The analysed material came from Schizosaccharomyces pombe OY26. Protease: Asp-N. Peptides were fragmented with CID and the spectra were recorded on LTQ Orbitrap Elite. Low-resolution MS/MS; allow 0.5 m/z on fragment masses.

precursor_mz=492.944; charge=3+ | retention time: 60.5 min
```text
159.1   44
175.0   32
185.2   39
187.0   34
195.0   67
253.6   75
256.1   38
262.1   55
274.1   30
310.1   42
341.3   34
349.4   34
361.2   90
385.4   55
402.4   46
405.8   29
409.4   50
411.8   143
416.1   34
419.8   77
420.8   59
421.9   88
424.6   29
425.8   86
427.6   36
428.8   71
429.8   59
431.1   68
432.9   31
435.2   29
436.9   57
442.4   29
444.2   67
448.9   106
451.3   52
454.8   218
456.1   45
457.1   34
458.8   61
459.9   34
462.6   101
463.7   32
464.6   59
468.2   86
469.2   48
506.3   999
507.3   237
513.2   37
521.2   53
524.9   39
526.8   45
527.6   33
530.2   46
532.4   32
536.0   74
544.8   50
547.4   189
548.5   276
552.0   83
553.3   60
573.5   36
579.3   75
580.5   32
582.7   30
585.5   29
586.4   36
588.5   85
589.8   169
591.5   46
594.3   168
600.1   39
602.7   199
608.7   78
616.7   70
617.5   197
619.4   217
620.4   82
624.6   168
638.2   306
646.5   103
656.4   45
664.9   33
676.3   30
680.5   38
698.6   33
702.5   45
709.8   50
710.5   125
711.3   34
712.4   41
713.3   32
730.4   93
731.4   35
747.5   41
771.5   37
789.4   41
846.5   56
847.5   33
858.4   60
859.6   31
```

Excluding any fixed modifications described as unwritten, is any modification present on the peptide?
Modifications to report: none.

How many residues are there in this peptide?
The peptide has 13 residues.

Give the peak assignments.
y4	506.3
y5 +I	619.4
y6 +K	747.5
y9++ +KNI	552.0
y10++ +T	602.7
y11++ +A	638.2
y11+++	425.8
y12+++ +S	454.8
b3 +DSA	274.1
b7	730.4
b8 +K	858.4
y4 M+1	507.3
y5 M+1	620.4
b7 M+1	731.4
b8 M+1	859.6

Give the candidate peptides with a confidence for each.
1. DSATKNIKIPSRF (prob. 0.99)

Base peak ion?
The signal at m/z 506.3 is annotated y4: the last 4 residues (PSRF), charge 1+.

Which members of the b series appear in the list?
b3, b7 and b8.